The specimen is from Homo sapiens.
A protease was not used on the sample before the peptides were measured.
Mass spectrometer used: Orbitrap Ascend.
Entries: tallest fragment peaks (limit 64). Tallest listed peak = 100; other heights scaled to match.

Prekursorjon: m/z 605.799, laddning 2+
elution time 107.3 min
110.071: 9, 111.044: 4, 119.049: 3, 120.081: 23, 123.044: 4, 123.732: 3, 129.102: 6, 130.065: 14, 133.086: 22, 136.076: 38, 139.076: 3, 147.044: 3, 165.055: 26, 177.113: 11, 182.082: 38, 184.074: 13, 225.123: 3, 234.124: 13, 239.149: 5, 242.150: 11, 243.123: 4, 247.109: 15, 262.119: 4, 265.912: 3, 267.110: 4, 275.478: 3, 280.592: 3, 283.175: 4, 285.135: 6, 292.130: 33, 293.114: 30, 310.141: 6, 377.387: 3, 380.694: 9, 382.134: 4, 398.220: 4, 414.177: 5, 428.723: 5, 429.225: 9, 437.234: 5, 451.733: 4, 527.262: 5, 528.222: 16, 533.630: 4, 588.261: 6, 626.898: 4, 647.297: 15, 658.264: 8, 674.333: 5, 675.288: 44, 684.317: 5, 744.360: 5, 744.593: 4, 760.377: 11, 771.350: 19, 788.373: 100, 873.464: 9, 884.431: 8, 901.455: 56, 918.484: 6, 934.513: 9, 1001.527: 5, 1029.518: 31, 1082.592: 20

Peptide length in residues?
9 residues in total.

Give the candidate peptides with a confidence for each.
1) NFEHFLLQY | 99%

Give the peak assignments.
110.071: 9 immonium H, 111.044: 4 unknown, 119.049: 3 unknown, 120.081: 23 immonium F, 123.044: 4 unknown, 123.732: 3 unknown, 129.102: 6 unknown, 130.065: 14 unknown, 133.086: 22 unknown, 136.076: 38 immonium Y, 139.076: 3 unknown, 147.044: 3 unknown, 165.055: 26 unknown, 177.113: 11 unknown, 182.082: 38 y1, 184.074: 13 unknown, 225.123: 3 unknown, 234.124: 13 a2, 239.149: 5 unknown, 242.150: 11 internal LQ, 243.123: 4 unknown, 247.109: 15 unknown, 262.119: 4 b2, 265.912: 3 unknown, 267.110: 4 internal EH, 275.478: 3 unknown, 280.592: 3 unknown, 283.175: 4 unknown, 285.135: 6 internal HF, 292.130: 33 y2-H2O, 293.114: 30 y2-NH3, 310.141: 6 y2, 377.387: 3 unknown, 380.694: 9 unknown, 382.134: 4 unknown, 398.220: 4 internal HFL, 414.177: 5 internal FEH, 428.723: 5 unknown, 429.225: 9 unknown, 437.234: 5 unknown, 451.733: 4 unknown, 527.262: 5 internal EHFL, 528.222: 16 b4, 533.630: 4 unknown, 588.261: 6 unknown, 626.898: 4 unknown, 647.297: 15 a5, 658.264: 8 b5-NH3, 674.333: 5 unknown, 675.288: 44 b5, 684.317: 5 unknown, 744.360: 5 unknown, 744.593: 4 unknown, 760.377: 11 a6, 771.350: 19 b6-NH3, 788.373: 100 b6, 873.464: 9 a7, 884.431: 8 b7-NH3, 901.455: 56 b7, 918.484: 6 unknown, 934.513: 9 unknown, 1001.527: 5 a8, 1029.518: 31 b8, 1082.592: 20 unknown

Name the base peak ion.
The ion at m/z 788.373 is b6, corresponding to the first 6 residues (NFEHFL), charge 1+.

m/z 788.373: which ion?
Assignment for m/z 788.373: b6, i.e. the first 6 residues (NFEHFL), charge 1+.